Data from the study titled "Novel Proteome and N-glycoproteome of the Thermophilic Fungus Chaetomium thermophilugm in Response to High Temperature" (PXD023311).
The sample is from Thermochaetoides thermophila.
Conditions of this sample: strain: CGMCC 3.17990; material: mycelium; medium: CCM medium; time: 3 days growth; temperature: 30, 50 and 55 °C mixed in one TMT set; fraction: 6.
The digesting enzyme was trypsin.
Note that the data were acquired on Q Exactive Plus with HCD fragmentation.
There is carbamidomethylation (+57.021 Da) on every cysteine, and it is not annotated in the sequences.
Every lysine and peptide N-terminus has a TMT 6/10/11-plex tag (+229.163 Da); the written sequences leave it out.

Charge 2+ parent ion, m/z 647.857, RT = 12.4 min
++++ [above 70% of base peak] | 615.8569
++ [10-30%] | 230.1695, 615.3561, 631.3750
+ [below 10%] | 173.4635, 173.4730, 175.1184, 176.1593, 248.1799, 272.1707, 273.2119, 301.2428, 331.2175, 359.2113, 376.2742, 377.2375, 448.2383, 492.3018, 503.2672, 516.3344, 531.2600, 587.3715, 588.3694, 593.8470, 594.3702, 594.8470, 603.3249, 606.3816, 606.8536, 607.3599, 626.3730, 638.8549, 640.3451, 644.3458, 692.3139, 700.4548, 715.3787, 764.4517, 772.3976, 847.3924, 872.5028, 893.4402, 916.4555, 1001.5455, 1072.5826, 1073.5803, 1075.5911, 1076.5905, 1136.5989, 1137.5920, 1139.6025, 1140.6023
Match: EGDLAGM(+15.99)K
Posterior probability: 90%
Chemical formula: C49[13C]8H97N11[15N]2O18S | Calculated mass: 1293.7004 Da | Share of listed intensity explained: 53% | Bond coverage: 6 of 7 | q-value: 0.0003 | Taxon: Chaetomium thermophilum
Fragment matches:
y(1)	376.2742
y(5)	764.4517
b(1)	359.2113
b(3)	531.2600
b(4)	644.3458
b(5)	715.3787
b(6)	772.3976
y(3)-CH4SO	516.3344
y(4)-CH4SO	587.3715
y(5)-CH4SO	700.4548
y(7)-CH4SO	872.5028
a(1)	331.2175
a(3)	503.2672
precursor-CH4SO(2+)	615.8569
precursor-H2O(2+)	638.8549
intact tag	230.1695